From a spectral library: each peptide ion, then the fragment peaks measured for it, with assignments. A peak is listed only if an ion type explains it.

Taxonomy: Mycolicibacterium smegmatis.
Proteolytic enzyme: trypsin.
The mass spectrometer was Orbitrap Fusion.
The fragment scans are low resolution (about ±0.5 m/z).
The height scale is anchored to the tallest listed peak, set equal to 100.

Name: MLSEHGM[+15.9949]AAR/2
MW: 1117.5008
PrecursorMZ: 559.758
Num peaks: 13
174.99 18 y1
217.10 100 a2
245.14 29 b2
246.18 6 y2
332.02 17 b3
394.47 14 y7^2+
521.24 29 y5
658.31 40 y6
659.41 6 y6 isotope
787.45 7 y7
874.41 34 y8
875.39 19 y8 isotope
987.56 6 y9
Est. probability: 99%

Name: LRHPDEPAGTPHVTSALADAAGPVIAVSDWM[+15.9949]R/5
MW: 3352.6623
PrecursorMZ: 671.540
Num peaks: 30
159.02 11 Imm-W
175.11 13 y1
253.10 11 b2-NH3 or b4^2+
270.15 10 b2
310.17 14 b5^2+
374.85 9 b6^2+
407.26 9 b3
423.37 10 b7^2+
508.33 16 y3
556.46 40 b16^3+
594.32 36 b17^3+
617.82 20 b18^3+
619.37 16 b5
655.05 23 b12^2+
656.30 99 b19^3+
679.86 19 b20^3+
710.29 38 y5
748.42 19 b6
798.56 13 b15^2+
809.42 23 y6
825.13 45 b16-H2O^2+
834.18 72 b16^2+
880.41 37 y7
881.54 19 y7 isotope
890.82 54 b17^2+
983.79 100 b19^2+
993.52 15 y8
994.51 9 y8 isotope
1019.22 37 b20^2+
1083.09 13 b22^2+ or y21-H2O^2+
Est. probability: 99%

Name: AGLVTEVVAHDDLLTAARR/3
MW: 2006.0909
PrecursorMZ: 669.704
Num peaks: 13
129.12 15 b2
175.10 23 y1
242.11 56 b3
313.26 21 y2-H2O or a4
341.24 18 b4
400.87 11 y7^2+
584.31 14 y10^2+
620.07 31 y11^2+
719.08 40 y13^2+
783.79 42 y14^2+
800.66 17 y7
834.21 100 y15^2+
883.97 46 y16^2+
Est. probability: 99%

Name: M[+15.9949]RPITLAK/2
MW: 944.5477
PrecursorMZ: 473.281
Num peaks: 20
129.11 100 y1-H2O
147.07 91 y1
200.23 18 y2-H2O
218.25 72 y2
308.35 15 b5^2+
321.87 12 y6^2+
331.17 10 y3
399.86 7 y7^2+
486.25 7 a4
514.28 17 b4
597.32 31 b5-H2O
615.32 70 b5
616.35 17 b5 isotope
642.38 13 y6
700.45 30 a6
728.44 39 b6
729.44 19 b6 isotope
771.47 15 a7
799.47 25 b7
800.58 7 b7 isotope
Est. probability: 99%